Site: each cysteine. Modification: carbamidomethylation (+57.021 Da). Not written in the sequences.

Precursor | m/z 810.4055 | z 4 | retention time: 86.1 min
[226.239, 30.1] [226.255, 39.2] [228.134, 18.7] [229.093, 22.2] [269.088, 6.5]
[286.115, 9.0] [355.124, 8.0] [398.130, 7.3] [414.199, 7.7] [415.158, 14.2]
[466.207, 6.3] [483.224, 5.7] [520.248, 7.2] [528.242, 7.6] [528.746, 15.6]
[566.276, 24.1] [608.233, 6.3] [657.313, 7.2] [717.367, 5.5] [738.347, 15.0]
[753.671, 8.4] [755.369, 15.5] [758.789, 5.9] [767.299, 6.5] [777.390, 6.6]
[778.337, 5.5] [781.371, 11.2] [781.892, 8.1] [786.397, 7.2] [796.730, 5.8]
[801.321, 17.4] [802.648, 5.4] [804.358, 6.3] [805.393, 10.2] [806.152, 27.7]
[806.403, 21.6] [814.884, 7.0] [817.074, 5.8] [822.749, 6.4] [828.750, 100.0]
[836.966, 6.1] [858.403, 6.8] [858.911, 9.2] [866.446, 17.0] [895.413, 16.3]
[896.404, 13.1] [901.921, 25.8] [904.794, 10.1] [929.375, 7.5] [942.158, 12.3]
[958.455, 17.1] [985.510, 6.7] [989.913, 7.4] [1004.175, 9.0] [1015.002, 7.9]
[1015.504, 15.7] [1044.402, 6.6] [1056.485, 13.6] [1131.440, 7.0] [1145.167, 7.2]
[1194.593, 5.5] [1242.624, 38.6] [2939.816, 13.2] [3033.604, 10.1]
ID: NNGELNLPGSTLILSSSVEKEPSSHQGSGSGR, strong
Modifications: none
Chemical formula: C133H220N42O52
Share of listed intensity explained: 59%
Bonds covered: 16 of 31
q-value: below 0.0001
Measured neutral mass: 3237.593 Da
Residues whose order the peaks leave open: P8-G9, S10-L12, S17-E19, K20-E21, P22-Q26, G27-R32
Peak assignments:
y25^3+: 828.750
y25^2+: 1242.624
prec-NH3^4+: 806.152
y18^2+: 901.921
b2: 229.093
prec-NH3^4+ iso1: 806.403
internal LN: 228.134
y19^2+: 958.455
y26^3+: 866.446
y20^2+ iso1: 1015.504
y11^2+: 528.746
b7: 755.369
b7-NH3: 738.347
b4: 415.158
y11: 1056.485
y28^3+: 942.158
y17^2+ iso1: 858.911
y30^3+: 1004.175
b3: 286.115
y31^4+: 781.892
y20^2+: 1015.002
internal NGEL: 414.199
b5: 528.242
b4-NH3: 398.130
y6: 520.248
y13^2+: 657.313
y16^2+: 814.884
y17^2+: 858.403
y23^3+: 777.390
b3-NH3: 269.088

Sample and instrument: Species sampled: Arabidopsis thaliana. Experimental condition: strain: Col-0; genotype: wild type; material: shoot; treatment: abscisic acid (ABA); dose: 50 µM; time: 90 min; extract: phosphopeptide enrichment (HAMMOC). The protease used was trypsin. Note that the data were acquired on Q Exactive with HCD fragmentation.